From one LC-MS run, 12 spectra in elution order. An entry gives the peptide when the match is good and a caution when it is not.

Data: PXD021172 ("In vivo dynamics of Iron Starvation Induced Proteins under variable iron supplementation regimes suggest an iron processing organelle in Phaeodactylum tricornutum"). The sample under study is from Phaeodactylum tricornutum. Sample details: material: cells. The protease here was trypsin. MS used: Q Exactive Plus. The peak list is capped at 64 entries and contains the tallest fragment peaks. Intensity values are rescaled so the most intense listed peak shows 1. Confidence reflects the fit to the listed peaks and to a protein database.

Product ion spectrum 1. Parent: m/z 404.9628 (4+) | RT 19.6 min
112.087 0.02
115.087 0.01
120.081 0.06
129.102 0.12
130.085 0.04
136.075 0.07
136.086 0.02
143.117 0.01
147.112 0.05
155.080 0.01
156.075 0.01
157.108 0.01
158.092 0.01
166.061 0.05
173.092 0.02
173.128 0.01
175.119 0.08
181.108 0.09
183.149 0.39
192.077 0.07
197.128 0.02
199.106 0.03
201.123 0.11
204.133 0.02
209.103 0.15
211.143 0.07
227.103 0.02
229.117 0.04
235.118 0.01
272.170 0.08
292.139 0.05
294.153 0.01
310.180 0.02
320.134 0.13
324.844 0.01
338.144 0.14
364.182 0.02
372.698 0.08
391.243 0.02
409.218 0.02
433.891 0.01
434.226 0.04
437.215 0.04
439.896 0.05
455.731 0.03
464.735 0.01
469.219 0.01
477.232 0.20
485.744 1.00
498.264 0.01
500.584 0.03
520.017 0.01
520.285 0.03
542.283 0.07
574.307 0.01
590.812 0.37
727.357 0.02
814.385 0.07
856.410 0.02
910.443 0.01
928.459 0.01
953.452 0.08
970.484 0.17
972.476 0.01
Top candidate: VEAHPIPEH[+15.9949]YRPR
Estimated probability: 0.75
Precursor neutral mass: 1615.822 Da
Peak annotations: [(175.119, "y1"), (272.170, "y2"), (372.698, "y5++"), (970.484, "y7"), (485.744, "y7++"), (542.283, "y8++"), (590.812, "y9++"), (439.896, "y10+++"), (229.117, "b2"), (437.215, "b4"), (157.108, "y1-H2O"), (158.092, "y1-NH3"), (574.307, "y4-NH3"), (727.357, "y5-NH3"), (364.182, "y5-NH3++"), (856.410, "y6-NH3"), (953.452, "y7-NH3"), (477.232, "y7-NH3++"), (201.123, "a2"), (409.218, "a4"), (181.108, "internal AH-CO"), (183.149, "internal PI-CO"), (199.106, "internal PE-CO"), (209.103, "internal AH"), (211.143, "internal PI"), (227.103, "internal PE"), (235.118, "internal HP"), (320.134, "internal EAH-H2O"), (338.144, "internal EAH"), (112.087, "immonium R-NH3"), (136.075, "immonium Y")]

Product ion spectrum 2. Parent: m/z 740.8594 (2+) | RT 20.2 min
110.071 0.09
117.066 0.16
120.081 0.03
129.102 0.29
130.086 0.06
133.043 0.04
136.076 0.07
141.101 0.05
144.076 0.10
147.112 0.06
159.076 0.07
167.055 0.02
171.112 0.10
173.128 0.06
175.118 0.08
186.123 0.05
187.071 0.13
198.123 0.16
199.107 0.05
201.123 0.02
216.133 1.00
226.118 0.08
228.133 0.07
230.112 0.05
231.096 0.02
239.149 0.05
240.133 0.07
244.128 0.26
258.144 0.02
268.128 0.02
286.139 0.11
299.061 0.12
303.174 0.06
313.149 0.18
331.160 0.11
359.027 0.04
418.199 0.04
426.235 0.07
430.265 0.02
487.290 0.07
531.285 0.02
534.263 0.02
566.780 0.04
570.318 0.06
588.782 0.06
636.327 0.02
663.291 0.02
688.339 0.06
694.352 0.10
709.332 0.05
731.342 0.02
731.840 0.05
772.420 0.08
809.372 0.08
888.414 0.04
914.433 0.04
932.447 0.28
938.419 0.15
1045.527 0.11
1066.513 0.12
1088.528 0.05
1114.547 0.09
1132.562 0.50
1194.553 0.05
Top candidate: DAVQKEDYVEAGR as its M+1 isotope
Estimated probability: 0.99
Modifications: none; Protein: ATP-dependent RNA helicase (PHATRDRAFT_43245, B7FR43); Precursor neutral mass: 1479.704 Da (M+1 peak)
Peak annotations: [(175.118, "y1"), (303.174, "y3"), (531.285, "y5"), (694.352, "y6"), (809.372, "y7"), (938.419, "y8"), (1066.513, "y9"), (187.071, "b2"), (286.139, "b3"), (588.782, "y10-H2O++"), (268.128, "b3-H2O"), (159.076, "a2"), (258.144, "a3"), (731.342, "precursor-H2O++"), (731.840, "precursor-NH3++"), (136.076, "immonium Y")]

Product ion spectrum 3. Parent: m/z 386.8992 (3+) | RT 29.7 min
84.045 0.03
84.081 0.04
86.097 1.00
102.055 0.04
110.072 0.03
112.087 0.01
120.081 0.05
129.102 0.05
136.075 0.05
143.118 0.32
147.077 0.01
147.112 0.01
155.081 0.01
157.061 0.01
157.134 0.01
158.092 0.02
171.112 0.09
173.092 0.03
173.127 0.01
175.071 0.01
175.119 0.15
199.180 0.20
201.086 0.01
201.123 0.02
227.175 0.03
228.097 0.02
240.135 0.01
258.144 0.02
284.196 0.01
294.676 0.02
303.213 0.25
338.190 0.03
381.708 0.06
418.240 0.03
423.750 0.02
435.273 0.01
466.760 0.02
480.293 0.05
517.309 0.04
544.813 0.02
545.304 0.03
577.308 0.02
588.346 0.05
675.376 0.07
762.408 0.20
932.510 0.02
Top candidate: ILGISSAVDKR
Estimated probability: 0.99
Modifications: none; Protein: Acyl-CoA dehydrogenase/oxidase N-terminal domain-containing protein (PTTT1_LOCUS48436, A0A8J9SFM7); Precursor neutral mass: 1157.676 Da
Peak annotations: [(175.119, "y1"), (303.213, "y2"), (418.240, "y3"), (517.309, "y4"), (588.346, "y5"), (294.676, "y5++"), (675.376, "y6"), (338.190, "y6++"), (762.408, "y7"), (381.708, "y7++"), (932.510, "y9"), (466.760, "y9++"), (227.175, "b2"), (284.196, "b3"), (158.092, "y1-NH3"), (199.180, "a2"), (143.118, "internal LG-CO"), (147.077, "internal SS-CO"), (157.061, "internal SS-H2O"), (171.112, "internal LG"), (173.127, "internal IS-CO"), (175.071, "internal SS"), (201.123, "internal IS"), (240.135, "internal GIS-H2O"), (258.144, "internal GIS"), (84.081, "immonium K-NH3"), (86.097, "immonium L/I"), (112.087, "immonium R-NH3")]

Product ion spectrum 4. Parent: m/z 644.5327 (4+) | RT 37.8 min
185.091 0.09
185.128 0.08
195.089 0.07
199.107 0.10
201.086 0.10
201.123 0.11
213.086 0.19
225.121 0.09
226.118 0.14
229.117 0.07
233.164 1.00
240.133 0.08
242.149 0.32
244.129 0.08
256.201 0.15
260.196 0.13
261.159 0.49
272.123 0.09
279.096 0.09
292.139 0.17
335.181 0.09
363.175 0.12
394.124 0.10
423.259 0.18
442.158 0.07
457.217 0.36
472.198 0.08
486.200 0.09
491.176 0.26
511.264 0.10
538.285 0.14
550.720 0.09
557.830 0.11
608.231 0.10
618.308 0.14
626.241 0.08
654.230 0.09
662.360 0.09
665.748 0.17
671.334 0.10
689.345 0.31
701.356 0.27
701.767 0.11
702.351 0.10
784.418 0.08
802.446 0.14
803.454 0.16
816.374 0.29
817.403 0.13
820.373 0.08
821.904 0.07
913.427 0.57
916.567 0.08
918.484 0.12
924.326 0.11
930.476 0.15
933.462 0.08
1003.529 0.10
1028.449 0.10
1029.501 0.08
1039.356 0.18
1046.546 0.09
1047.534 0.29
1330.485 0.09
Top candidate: FLAPGHPSHEDNEDDPDYDYLK as its M+1 isotope
Estimated probability: 0.90
Modifications: none; Protein: Solute carrier protein 4 family (ptSLC4-1, L8B0B5); Precursor neutral mass: 2574.102 Da (M+1 peak)
Peak annotations: [(260.196, "y2"), (423.259, "y3"), (538.285, "y4"), (816.374, "y6"), (913.427, "y7"), (457.217, "y7++"), (1028.449, "y8"), (261.159, "b2"), (233.164, "a2"), (226.118, "internal APG"), (292.139, "internal PGH"), (363.175, "internal APGH"), (394.124, "internal DYD"), (442.158, "internal YDY"), (491.176, "internal DPDY")]

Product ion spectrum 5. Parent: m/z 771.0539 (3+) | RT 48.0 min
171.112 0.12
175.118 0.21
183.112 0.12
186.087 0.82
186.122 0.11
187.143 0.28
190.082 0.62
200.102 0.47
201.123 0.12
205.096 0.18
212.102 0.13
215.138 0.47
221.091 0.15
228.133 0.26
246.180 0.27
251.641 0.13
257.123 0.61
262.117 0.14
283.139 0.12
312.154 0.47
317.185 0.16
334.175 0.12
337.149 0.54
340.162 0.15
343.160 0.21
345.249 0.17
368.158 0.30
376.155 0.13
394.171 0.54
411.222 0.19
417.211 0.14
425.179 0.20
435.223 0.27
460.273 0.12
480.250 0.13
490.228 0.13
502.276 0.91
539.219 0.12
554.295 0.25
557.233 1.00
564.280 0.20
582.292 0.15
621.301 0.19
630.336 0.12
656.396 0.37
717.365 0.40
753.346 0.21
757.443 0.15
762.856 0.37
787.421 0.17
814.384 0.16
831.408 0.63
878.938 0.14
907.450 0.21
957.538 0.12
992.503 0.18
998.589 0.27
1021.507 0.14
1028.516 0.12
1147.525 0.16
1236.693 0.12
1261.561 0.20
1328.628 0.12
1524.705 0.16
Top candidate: [+57.0215]-GAAAGGIC[+57.0215]C[+57.0215]SITHGALTPVDVVK
Estimated probability: 0.65
Precursor neutral mass: 2310.140 Da
Peak annotations: [(246.180, "y2"), (345.249, "y3"), (460.273, "y4"), (656.396, "y6"), (757.443, "y7"), (998.589, "y10"), (1236.693, "y12"), (878.938, "y16++"), (992.503, "y19++"), (186.087, "b2"), (257.123, "b3")]

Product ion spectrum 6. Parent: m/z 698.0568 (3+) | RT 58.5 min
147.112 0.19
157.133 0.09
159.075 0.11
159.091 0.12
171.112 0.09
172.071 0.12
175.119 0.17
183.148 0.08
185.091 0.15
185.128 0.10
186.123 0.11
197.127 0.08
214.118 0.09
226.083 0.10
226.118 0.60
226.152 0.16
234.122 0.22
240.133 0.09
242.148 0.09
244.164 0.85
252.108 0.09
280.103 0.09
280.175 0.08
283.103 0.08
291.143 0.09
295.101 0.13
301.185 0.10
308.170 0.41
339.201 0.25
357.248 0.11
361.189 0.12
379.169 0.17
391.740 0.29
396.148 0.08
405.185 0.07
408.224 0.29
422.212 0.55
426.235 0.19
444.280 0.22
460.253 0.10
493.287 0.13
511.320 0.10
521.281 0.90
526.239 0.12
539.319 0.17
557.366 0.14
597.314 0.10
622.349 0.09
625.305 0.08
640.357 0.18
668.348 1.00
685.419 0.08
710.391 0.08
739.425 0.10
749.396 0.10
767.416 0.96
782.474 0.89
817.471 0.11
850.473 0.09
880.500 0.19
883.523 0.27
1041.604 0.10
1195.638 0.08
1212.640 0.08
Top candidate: [+57.0215]-LHNVFVIGNGTTPQISLPK
Estimated probability: 0.85
Modifications: carbamidomethylation on the N-terminus; Protein: 40S ribosomal protein S4 (PHATRDRAFT_17324, B7FNY3); Precursor neutral mass: 2091.149 Da
Peak annotations: [(147.112, "y1"), (244.164, "y2"), (357.248, "y3"), (444.280, "y4"), (557.366, "y5"), (685.419, "y6"), (782.474, "y7"), (391.740, "y7++"), (883.523, "y8"), (171.112, "b1"), (308.170, "b2"), (422.212, "b3"), (521.281, "b4"), (668.348, "b5"), (767.416, "b6"), (880.500, "b7"), (226.152, "y2-H2O"), (405.185, "b3-NH3"), (280.175, "a2"), (493.287, "a4"), (640.357, "a5"), (739.425, "a6"), (159.075, "internal GT"), (172.071, "internal GN"), (186.123, "internal NV-CO"), (214.118, "internal NV"), (226.118, "internal PQ"), (242.148, "internal QI"), (252.108, "internal HN"), (339.201, "internal PQI"), (426.235, "internal PQIS"), (460.253, "internal NVFV"), (539.319, "internal PQISL")]

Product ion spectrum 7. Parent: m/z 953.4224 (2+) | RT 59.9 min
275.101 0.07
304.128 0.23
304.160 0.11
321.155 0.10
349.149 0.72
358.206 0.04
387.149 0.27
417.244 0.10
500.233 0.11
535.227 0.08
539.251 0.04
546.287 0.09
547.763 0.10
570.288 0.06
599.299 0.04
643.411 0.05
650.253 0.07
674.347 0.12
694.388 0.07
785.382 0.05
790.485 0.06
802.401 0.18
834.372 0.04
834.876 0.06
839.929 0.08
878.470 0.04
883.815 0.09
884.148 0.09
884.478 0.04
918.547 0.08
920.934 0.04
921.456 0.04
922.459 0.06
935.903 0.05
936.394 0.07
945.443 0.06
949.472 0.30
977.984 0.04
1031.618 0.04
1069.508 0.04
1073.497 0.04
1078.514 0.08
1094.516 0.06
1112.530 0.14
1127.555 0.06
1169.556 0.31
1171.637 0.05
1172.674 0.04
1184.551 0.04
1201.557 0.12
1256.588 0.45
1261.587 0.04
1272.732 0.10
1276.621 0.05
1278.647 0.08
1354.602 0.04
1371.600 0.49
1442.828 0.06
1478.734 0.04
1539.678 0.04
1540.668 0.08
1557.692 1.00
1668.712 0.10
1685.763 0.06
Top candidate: [+57.0215]-YQWDSGYFQQEIER
Estimated probability: 0.90
Modifications: carbamidomethylation on the N-terminus; Protein: Photosystem II CP47 reaction center protein (psbB, A0A6B9XNA4); Precursor neutral mass: 1904.830 Da
Peak annotations: [(304.160, "y2"), (417.244, "y3"), (546.287, "y4"), (674.347, "y5"), (802.401, "y6"), (949.472, "y7"), (1112.530, "y8"), (1169.556, "y9"), (1256.588, "y10"), (1371.600, "y11"), (1557.692, "y12"), (1685.763, "y13"), (349.149, "b2"), (535.227, "b3"), (650.253, "b4"), (785.382, "y6-NH3"), (1094.516, "y8-H2O"), (547.763, "y8-H2O++"), (1354.602, "y11-NH3"), (1539.678, "y12-H2O"), (1540.668, "y12-NH3"), (1668.712, "y13-NH3"), (834.372, "y13-H2O++"), (321.155, "a2"), (500.233, "internal QEIE"), (834.876, "y13-H2O++ iso1")]

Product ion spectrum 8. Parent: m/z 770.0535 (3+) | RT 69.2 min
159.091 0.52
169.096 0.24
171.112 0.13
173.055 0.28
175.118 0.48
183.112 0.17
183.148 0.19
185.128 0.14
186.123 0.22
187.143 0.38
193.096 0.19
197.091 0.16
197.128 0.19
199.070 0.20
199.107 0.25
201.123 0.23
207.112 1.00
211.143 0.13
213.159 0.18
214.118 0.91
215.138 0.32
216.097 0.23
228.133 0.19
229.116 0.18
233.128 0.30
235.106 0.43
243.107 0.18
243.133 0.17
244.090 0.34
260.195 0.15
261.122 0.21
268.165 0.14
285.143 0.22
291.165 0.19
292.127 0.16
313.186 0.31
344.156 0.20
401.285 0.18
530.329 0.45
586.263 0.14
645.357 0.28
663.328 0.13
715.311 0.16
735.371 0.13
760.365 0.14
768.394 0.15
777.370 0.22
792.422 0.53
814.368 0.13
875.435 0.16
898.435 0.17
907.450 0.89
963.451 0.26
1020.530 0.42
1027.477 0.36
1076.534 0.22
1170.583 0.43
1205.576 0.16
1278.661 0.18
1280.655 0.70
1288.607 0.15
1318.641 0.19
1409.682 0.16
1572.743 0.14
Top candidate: VNVAVDHYEPYIDFDELIR as its M+1 isotope
Estimated probability: 0.90
Modifications: none; Protein: DRTGG domain-containing protein (PHATRDRAFT_50625, B7GER1); Precursor neutral mass: 2307.139 Da (M+1 peak)
Peak annotations: [(175.118, "y1"), (401.285, "y3"), (530.329, "y4"), (645.357, "y5"), (792.422, "y6"), (907.450, "y7"), (1020.530, "y8"), (1280.655, "y10"), (1409.682, "y11"), (1572.743, "y12"), (214.118, "b2"), (313.186, "b3"), (735.371, "b7"), (898.435, "b8"), (1027.477, "b9"), (197.091, "b2-NH3"), (186.123, "a2")]

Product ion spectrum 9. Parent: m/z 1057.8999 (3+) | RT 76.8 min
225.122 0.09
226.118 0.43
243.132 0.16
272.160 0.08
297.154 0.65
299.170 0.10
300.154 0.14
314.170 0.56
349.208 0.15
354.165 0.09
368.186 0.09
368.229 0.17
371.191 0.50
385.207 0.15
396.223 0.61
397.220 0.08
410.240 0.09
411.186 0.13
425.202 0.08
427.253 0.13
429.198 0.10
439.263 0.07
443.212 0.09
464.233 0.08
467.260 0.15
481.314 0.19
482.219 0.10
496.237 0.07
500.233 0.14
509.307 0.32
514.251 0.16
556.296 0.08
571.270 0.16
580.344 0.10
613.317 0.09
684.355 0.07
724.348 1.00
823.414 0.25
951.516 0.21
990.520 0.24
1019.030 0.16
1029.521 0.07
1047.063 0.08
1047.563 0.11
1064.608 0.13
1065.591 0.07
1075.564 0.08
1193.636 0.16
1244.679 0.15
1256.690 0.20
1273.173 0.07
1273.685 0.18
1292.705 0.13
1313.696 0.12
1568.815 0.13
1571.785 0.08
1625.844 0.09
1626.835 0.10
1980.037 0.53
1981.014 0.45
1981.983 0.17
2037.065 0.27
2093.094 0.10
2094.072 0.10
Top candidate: AIEIE[+57.0215]APQAVLPNSIFEVEIKVPYDTTK
Estimated probability: 0.55
Other candidates: [+57.0215]-AIEIEAPQAVLPNSIFEVEIKVPYDTTK [0.05]; AIE[+57.0215]IEAPQAVLPNSIFEVEIKVPYDTTK [0.05]
The site of the modification is ambiguous.
Precursor neutral mass: 3170.678 Da
Peak annotations under the best match: [(349.208, "y3"), (464.233, "y4"), (724.348, "y6"), (823.414, "y7"), (951.516, "y8"), (1064.608, "y9"), (1193.636, "y10"), (1292.705, "y11"), (1568.815, "y13"), (1980.037, "y17"), (990.520, "y17++"), (2093.094, "y18"), (1047.063, "y18++"), (1244.679, "y22++"), (314.170, "b3"), (427.253, "b4"), (613.317, "b5"), (684.355, "b6"), (354.165, "y6-NH3++"), (467.260, "y8-H2O++"), (1047.563, "y9-NH3"), (297.154, "internal APQ"), (299.170, "internal QAV"), (371.191, "internal IE[+57.0215]A"), (396.223, "internal PQAV"), (411.186, "internal EIE[+57.0215]-H2O"), (429.198, "internal EIE[+57.0215]"), (500.233, "internal EIE[+57.0215]A"), (509.307, "internal PQAVL")]

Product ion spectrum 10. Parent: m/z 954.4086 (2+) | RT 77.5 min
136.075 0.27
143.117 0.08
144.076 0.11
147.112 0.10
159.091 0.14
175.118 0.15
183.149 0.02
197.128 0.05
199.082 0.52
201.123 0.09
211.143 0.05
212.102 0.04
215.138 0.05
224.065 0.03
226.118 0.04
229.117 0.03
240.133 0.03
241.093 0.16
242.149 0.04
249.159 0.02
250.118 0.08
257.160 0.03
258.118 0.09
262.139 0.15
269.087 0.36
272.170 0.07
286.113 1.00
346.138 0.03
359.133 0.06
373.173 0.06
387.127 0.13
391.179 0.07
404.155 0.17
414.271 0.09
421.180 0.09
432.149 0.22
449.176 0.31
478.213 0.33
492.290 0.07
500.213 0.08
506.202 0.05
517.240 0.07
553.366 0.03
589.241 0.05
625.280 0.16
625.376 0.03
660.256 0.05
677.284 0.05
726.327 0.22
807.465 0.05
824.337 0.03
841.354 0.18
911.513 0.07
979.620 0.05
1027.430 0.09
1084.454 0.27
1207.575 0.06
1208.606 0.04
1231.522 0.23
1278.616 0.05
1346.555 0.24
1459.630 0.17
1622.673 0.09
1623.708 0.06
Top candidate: [+57.0215]-NNYLDFGWDTFSEDK
Estimated probability: 0.50
Precursor neutral mass: 1906.803 Da
Peak annotations: [(147.112, "y1"), (262.139, "y2"), (391.179, "y3"), (478.213, "y4"), (625.280, "y5"), (726.327, "y6"), (841.354, "y7"), (421.180, "y7++"), (1027.430, "y8"), (1084.454, "y9"), (1231.522, "y10"), (1346.555, "y11"), (1459.630, "y12"), (286.113, "b2"), (449.176, "b3"), (677.284, "b5"), (373.173, "y3-H2O"), (269.087, "b2-NH3"), (432.149, "b3-NH3"), (660.256, "b5-NH3"), (144.076, "a1"), (258.118, "a2"), (201.123, "internal LD-CO"), (229.117, "internal LD"), (359.133, "internal GWD"), (506.202, "internal DFGW"), (136.075, "immonium Y"), (159.091, "immonium W")]

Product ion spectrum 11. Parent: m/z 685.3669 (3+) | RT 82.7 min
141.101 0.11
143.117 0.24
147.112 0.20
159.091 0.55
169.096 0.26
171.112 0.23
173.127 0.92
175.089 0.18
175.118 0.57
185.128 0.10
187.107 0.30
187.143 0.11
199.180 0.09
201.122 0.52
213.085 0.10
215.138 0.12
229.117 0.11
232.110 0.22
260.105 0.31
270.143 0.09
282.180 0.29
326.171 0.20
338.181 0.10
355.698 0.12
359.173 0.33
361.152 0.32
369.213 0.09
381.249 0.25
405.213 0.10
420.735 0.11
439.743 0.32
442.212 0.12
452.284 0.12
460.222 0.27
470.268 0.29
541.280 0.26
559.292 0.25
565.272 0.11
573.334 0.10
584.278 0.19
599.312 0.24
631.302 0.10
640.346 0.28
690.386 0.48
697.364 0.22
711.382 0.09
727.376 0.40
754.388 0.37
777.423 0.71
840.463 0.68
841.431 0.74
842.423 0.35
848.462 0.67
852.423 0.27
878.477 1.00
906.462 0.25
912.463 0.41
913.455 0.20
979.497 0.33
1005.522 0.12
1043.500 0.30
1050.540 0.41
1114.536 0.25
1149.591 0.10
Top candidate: TVC[+57.0215]VVPAIVAMASGIM[+15.9949]VYR as its M+1 isotope
Estimated probability: 0.90
Modifications: carbamidomethylation on C3 and oxidation on M16; Protein: Nitrate/nitrite transporter (PTTT1_LOCUS48196, A0A8J9X9F9); Precursor neutral mass: 2053.079 Da (M+1 peak)
Peak annotations: [(175.118, "y1"), (338.181, "y2"), (584.278, "y4"), (697.364, "y5"), (754.388, "y6"), (841.431, "y7"), (912.463, "y8"), (1043.500, "y9"), (1114.536, "y10"), (201.122, "b2"), (361.152, "b3"), (460.222, "b4"), (559.292, "b5"), (727.376, "b7"), (840.463, "b8"), (777.423, "y7-CH4SO"), (848.462, "y8-CH4SO"), (979.497, "y9-CH4SO"), (1050.540, "y10-CH4SO"), (442.212, "b4-H2O"), (541.280, "b5-H2O"), (173.127, "a2"), (282.180, "internal PAI"), (359.173, "internal VC[+57.0215]V"), (381.249, "internal VPAI"), (452.284, "internal PAIVA")]

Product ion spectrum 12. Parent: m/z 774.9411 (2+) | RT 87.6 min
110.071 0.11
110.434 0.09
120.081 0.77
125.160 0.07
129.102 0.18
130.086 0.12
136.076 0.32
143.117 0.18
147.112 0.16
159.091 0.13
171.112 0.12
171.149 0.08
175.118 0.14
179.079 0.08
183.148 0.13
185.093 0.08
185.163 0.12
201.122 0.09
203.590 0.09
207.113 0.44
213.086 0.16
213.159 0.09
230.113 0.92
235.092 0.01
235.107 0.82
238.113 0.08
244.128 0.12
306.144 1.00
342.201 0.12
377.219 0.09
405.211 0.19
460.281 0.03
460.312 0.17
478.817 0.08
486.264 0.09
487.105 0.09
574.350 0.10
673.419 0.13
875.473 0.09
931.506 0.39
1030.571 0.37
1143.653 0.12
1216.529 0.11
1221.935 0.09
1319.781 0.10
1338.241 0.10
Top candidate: SFAVLVEEVNSLLK as its M+1 isotope
Estimated probability: 0.99
Modifications: none; Protein: Protein kinase domain-containing protein (PTTT1_LOCUS14766, A0A8J9S3K9); Precursor neutral mass: 1547.868 Da (M+1 peak)
Peak annotations: [(147.112, "y1"), (460.312, "y4"), (574.350, "y5"), (673.419, "y6"), (931.506, "y8"), (1030.571, "y9"), (1143.653, "y10"), (235.107, "b2"), (306.144, "b3"), (405.211, "b4"), (129.102, "y1-H2O"), (130.086, "y1-NH3"), (207.113, "a2"), (377.219, "a4"), (143.117, "internal AV-CO"), (171.112, "internal AV"), (185.163, "internal VL-CO"), (201.122, "internal SL"), (213.159, "internal VL"), (342.201, "internal LVE"), (120.081, "immonium F")]